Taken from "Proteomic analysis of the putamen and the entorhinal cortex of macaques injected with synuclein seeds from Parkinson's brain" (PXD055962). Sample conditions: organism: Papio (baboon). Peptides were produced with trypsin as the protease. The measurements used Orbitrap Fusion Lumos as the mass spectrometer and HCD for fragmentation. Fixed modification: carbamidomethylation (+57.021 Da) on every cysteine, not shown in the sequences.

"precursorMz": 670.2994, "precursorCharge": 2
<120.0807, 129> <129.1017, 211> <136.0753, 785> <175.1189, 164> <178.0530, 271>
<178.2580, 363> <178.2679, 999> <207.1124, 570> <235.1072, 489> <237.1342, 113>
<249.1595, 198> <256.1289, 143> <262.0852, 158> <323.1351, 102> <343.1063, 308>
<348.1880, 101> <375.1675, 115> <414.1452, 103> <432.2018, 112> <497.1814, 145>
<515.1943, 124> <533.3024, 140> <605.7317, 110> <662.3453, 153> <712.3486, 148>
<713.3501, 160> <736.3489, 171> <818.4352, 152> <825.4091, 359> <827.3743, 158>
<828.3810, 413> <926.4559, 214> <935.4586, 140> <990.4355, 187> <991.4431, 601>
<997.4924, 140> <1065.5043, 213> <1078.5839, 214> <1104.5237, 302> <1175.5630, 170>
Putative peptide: (pyro)-QACATYESASLR (99%)
Modified residues: cyclisation to pyroglutamate on the N-terminus
Monoisotopic mass: 1338.5874 Da
Intensity explained: 27%
Bonds covered: 6 of 11
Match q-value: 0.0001
Order taken from the database: Q1-C3, S8-L11
Labelled peaks: imm. Y 136.0753, y1 175.1189, b3 343.1063, b4 414.1452, b5-H2O 497.1814, b5 515.1943, y5 533.3024, y6 662.3453, y7 825.4091, y8 926.4559, y9 997.4924